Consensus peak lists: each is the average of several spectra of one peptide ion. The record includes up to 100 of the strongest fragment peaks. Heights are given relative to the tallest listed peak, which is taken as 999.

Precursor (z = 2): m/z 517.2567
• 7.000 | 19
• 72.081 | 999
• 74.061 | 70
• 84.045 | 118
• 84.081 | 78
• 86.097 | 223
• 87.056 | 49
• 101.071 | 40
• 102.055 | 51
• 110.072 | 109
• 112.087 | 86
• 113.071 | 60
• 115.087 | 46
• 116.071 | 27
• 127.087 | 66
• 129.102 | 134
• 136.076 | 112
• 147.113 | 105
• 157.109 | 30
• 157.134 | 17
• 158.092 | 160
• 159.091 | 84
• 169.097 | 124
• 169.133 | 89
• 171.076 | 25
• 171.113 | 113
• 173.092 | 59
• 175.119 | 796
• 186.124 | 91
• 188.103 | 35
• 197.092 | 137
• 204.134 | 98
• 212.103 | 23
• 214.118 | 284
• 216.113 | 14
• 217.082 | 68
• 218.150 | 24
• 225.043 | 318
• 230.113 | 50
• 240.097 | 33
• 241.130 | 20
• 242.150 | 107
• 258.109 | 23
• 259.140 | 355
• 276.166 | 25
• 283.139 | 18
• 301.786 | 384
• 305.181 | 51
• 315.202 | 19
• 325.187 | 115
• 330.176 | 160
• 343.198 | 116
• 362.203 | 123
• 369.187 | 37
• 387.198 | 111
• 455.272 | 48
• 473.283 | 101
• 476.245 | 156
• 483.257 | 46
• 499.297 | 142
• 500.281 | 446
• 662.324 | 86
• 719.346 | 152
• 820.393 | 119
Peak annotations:
147.113 y1 +K
204.134 y2 +G
305.181 y3 +T
362.203 y4 +G
476.245 y5 +N
662.324 y6 +W
719.346 y7 +G
820.393 y8 +T
214.118 b2 +VN
129.102 y1-H2O
230.113 y5-NH3²⁺
197.092 b2-NH3
186.124 a2
72.081 immonium V
74.061 immonium T
84.081 immonium K-NH3
87.056 immonium N
159.091 immonium W
Candidates, best first:
1. VNTGWNGTGK, probability 99%
PTMs: none
Monoisotopic mass: 1032.4989 Da
Bond coverage: 8 of 9
Source protein: Phosphoenolpyruvate carboxykinase (ATP) (pckA, P22259)

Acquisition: The sample was taken from Escherichia coli. Tandem mass spectra were obtained by HCD.